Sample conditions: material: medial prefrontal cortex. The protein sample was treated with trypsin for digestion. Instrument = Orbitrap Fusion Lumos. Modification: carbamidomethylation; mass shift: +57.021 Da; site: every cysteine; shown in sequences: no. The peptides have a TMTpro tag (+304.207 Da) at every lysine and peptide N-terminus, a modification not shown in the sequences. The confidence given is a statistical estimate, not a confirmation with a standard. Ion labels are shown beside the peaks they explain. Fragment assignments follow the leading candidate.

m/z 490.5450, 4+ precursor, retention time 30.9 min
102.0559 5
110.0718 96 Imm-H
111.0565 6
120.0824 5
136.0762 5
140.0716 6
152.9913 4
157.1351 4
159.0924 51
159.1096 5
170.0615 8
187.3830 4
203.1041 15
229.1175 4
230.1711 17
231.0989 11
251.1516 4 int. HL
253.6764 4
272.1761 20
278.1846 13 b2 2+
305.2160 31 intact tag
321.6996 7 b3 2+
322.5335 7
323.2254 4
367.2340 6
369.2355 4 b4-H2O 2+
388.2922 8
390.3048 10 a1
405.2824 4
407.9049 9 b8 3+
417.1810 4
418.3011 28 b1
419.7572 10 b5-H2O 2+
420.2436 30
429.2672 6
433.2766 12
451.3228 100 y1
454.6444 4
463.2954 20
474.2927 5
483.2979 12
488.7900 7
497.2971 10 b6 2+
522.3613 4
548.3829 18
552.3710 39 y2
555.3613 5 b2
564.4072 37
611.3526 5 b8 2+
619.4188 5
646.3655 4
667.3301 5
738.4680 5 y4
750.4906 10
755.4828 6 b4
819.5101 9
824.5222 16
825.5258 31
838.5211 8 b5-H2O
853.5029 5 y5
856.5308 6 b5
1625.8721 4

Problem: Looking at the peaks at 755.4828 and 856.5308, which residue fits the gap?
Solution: The gap equals 101.0480 and corresponds to threonine (T), which has a residue mass of 101.0477.

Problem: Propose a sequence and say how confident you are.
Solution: IHSLTHLDSVTK
Probability: 0.99